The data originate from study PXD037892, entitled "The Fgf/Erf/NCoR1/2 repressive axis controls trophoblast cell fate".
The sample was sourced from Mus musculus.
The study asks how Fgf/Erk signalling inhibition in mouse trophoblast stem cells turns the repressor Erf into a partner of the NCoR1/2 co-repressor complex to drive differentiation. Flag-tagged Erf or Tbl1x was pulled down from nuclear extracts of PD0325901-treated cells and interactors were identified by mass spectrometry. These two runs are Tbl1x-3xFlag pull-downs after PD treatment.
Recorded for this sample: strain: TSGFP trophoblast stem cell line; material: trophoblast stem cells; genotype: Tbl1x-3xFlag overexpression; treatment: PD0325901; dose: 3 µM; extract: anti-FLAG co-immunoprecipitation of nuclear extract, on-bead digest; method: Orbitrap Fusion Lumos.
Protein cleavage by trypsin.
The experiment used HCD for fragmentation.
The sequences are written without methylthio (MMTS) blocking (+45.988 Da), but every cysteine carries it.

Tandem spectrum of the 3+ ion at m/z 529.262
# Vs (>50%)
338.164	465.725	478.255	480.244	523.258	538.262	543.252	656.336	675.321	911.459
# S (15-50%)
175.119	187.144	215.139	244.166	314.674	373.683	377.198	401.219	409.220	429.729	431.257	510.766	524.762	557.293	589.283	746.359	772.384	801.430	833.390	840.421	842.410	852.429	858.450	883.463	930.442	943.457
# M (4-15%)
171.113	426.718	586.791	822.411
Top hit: AGREELPSAHESFR
Reliability: 99%
Molecular formula: C67H104N22O23
Intensity explained: 65%
Backbone bonds with an ion: 9 of 13
Source protein: Inactive tyrosine-protein kinase PRAG1 (Prag1, Q571I4)
Residues: 174-187
Taxon: Mus musculus
Fragment assignments: 338.164 -> y5 2+, 656.336 -> b6, 538.262 -> y4, 911.459 -> b9, 675.321 -> y5, 523.258 -> parent-H2O 3+, 465.725 -> y8 2+, 543.252 -> b5, 833.390 -> y7, 409.220 -> y3, 883.463 -> a9, 930.442 -> y8, 746.359 -> y6, 373.683 -> y6 2+, 840.421 -> b8, 175.119 -> y1, 524.762 -> b10 2+, 377.198 -> b7 2+, 589.283 -> b11 2+, 586.791 -> y10 2+, 822.411 -> b8-H2O